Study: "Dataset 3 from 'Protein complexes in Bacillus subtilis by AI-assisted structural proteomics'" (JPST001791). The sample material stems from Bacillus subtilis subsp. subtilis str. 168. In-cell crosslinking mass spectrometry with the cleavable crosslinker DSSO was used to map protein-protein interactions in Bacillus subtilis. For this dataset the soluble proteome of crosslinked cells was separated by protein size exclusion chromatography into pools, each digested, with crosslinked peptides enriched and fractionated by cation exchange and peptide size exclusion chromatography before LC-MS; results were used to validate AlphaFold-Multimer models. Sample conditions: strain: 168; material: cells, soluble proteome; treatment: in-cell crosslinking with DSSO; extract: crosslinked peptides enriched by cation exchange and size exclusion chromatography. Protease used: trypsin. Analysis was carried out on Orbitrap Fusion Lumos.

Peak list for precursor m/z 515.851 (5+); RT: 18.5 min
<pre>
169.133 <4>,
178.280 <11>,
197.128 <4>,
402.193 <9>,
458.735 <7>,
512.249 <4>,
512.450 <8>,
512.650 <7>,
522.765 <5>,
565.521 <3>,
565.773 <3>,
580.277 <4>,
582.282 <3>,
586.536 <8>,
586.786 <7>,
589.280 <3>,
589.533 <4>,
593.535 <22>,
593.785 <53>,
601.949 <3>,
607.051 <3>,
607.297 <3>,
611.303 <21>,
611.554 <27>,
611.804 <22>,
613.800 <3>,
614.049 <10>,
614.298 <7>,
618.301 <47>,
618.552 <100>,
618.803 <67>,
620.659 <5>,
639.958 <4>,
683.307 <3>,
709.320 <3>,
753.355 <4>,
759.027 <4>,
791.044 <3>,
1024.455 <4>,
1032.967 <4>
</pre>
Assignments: 402.193 b7(2+), 458.735 b8(2+), 512.249 p-H2O(5+), 512.450 p-NH3(5+), 512.650 p-NH3(5+) 13C, 522.765 b9(2+), 580.277 b10(2+), 639.958 b16(3+), 709.320 b12(2+), 791.044 b20(3+)
Likeliest peptide: IAHTHQDLQDEEKEQDEKPVVS (prob. 0.90)
Mods: none
Formula: C108H171N31O42
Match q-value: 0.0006
From protein: Uncharacterized protein YpjQ (ypjQ, P54173)